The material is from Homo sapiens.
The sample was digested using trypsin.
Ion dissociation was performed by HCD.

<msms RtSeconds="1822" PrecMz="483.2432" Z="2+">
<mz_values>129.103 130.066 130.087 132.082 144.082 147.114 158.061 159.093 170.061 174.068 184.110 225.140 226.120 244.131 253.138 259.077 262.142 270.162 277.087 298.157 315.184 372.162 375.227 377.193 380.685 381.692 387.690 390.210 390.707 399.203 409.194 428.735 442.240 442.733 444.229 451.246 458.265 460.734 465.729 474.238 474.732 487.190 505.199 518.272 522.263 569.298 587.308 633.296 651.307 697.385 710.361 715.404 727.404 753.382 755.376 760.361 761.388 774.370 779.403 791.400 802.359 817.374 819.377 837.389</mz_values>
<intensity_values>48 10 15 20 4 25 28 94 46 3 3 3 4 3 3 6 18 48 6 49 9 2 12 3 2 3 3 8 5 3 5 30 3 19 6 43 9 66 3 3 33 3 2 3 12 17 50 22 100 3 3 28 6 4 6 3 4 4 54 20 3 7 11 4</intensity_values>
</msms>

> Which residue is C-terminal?
That is lysine (K).

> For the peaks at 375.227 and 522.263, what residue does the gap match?
Observed difference: 147.036. Matching residue: methionine (M) with oxidation. Residue mass: 147.035.

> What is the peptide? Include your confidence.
{"WKEM[Oxidation]LDK": "99%"}

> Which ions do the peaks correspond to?
651.31	y5
159.09	imm W
779.40	y6
587.31	y5-64
298.16	b2-17
129.10	y1-18
451.25	precursor-64^2
474.73	precursor-17^2
715.40	y6-64
147.11	y1
633.30	y5-18
262.14	y2
130.09	y1-17
522.26	y4
375.23	y3
819.38	b6
315.18	b2
458.27	y4-64
444.23	b3
277.09	int EM[Oxidation]
755.38	b6-64
259.08	int EM[Oxidation]-18
761.39	y6-18
474.24	precursor-18^2
244.13	y2-18
381.69	y6-17^2
518.27	int KEM[Oxidation]L
505.20	int EM[Oxidation]LD

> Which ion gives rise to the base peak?
The peak at m/z 651.307 is the ion y5, which here means the last 5 residues (EMLDK), charge 1+.

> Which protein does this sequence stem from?
Tektin-2 (TEKT2, Q9UIF3), residues 74 to 80.

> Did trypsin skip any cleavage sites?
After K2; 1 in total.

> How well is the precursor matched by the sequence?
m/z calculated: 483.2417. Resulting error: +3.1 ppm.